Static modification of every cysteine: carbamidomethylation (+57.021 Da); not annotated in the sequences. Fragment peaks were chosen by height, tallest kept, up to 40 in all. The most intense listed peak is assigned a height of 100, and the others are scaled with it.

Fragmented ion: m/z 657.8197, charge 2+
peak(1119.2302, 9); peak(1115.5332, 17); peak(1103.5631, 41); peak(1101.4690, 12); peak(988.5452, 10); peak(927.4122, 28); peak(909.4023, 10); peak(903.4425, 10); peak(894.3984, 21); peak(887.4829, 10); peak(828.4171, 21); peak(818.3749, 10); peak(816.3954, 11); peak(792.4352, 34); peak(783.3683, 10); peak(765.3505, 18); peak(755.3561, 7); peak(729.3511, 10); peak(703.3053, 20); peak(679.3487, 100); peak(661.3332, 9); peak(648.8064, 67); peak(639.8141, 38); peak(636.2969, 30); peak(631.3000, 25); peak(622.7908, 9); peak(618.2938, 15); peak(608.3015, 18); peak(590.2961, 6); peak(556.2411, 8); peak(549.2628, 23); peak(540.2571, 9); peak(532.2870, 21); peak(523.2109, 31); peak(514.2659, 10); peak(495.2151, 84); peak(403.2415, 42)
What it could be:
#1 AQLGEIFELDR with an aluminium ion in place of three protons (+23.958 Da); the site is not settled: tentative
Observed mass: 1313.625 Da
Fragment matches:
peak(1119.2302, 9) "?"; peak(1115.5332, 17) "y9"; peak(1103.5631, 41) "?"; peak(1101.4690, 12) "?"; peak(988.5452, 10) "?"; peak(927.4122, 28) "y7-H2O"; peak(909.4023, 10) "?"; peak(903.4425, 10) "?"; peak(894.3984, 21) "b8-H2O"; peak(887.4829, 10) "?"; peak(828.4171, 21) "?"; peak(818.3749, 10) "?"; peak(816.3954, 11) "?"; peak(792.4352, 34) "y6"; peak(783.3683, 10) "b7"; peak(765.3505, 18) "b7-H2O"; peak(755.3561, 7) "?"; peak(729.3511, 10) "?"; peak(703.3053, 20) "?"; peak(679.3487, 100) "y5"; peak(661.3332, 9) "y5-H2O"; peak(648.8064, 67) "precursor-H2O^2+"; peak(639.8141, 38) "?"; peak(636.2969, 30) "b6"; peak(631.3000, 25) "?"; peak(622.7908, 9) "?"; peak(618.2938, 15) "b6-H2O"; peak(608.3015, 18) "a6"; peak(590.2961, 6) "?"; peak(556.2411, 8) "?"; peak(549.2628, 23) "y9-H2O^2+"; peak(540.2571, 9) "?"; peak(532.2870, 21) "?"; peak(523.2109, 31) "b5"; peak(514.2659, 10) "y4-H2O"; peak(495.2151, 84) "a5"; peak(403.2415, 42) "?"

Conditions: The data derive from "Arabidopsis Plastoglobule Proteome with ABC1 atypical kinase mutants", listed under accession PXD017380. Species of origin: Arabidopsis thaliana. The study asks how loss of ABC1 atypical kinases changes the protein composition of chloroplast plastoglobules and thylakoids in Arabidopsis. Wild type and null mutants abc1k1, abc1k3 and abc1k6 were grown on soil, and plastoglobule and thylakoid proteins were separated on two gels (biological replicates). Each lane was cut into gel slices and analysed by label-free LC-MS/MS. Sample conditions: strain: Col-0; time: 2.5 weeks growth; medium: soil, 16 hour photoperiod. Proteolysis was carried out with trypsin. For these measurements the instrument was Q Exactive.